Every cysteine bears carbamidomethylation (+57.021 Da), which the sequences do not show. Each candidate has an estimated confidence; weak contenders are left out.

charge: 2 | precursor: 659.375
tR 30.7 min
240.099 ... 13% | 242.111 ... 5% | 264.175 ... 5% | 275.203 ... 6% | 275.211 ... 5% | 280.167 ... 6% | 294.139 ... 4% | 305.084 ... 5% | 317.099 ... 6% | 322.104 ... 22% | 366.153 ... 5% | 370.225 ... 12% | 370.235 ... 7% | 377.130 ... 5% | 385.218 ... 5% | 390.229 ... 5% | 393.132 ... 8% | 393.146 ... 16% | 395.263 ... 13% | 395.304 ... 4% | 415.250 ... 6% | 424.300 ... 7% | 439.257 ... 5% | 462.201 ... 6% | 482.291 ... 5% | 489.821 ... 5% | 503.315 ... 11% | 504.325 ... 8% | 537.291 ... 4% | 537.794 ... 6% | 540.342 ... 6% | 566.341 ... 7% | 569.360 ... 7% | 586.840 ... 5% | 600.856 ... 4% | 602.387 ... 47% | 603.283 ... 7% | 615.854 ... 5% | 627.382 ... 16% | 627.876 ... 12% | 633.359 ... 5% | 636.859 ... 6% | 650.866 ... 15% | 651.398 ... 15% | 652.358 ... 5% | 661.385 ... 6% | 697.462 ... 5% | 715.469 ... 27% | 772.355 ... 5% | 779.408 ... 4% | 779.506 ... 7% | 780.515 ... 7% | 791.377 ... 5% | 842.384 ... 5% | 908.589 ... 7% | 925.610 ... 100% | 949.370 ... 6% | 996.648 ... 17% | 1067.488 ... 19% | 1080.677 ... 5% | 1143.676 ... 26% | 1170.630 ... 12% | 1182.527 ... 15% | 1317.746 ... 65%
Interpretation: SSM[Oxidation]APLIVLDKK
Estimated probability: 99%
Molecular formula: C58H104N14O18S
Calculated monoisotopic mass: 1316.7374 Da
Matched intensity: 55%
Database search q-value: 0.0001
Source protein: Glutathione hydrolase proenzyme (CCNA_00565, A0A0H3C5S0)
Residues: 462-473
Protein's organism: Caulobacter vibrioides
Precursor neutral mass: 1316.735 Da
Identified fragments:
| m/z | ion |
|---|---|
| 275.211 | y2 +KK |
| 390.229 | y3 +D |
| 503.315 | y4 +L |
| 602.387 | y5 +V |
| 715.469 | y6 +I |
| 925.610 | y8 +PL |
| 996.648 | y9 +A |
| 1143.676 | y10 +M[Oxidation] |
| 615.854 | y11 2+ +S |
| 322.104 | b3 +SSM[Oxidation] |
| 393.146 | b4 +A |
| 603.283 | b6 +PL |
| 697.462 | y6-H2O |
| 908.589 | y8-NH3 |
| 489.821 | y9-H2O 2+ |
| 650.866 | parent-NH3 2+ |
| 1317.746 | parent |
| 395.263 | int. APLI |

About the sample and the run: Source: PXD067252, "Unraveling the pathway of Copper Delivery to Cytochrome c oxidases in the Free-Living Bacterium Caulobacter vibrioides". Species of origin: Caulobacter vibrioides NA1000. Sample conditions: strain: NA1000; material: whole cells. Enzymatic digestion was performed using trypsin. The instrument in this experiment was timsTOF Pro.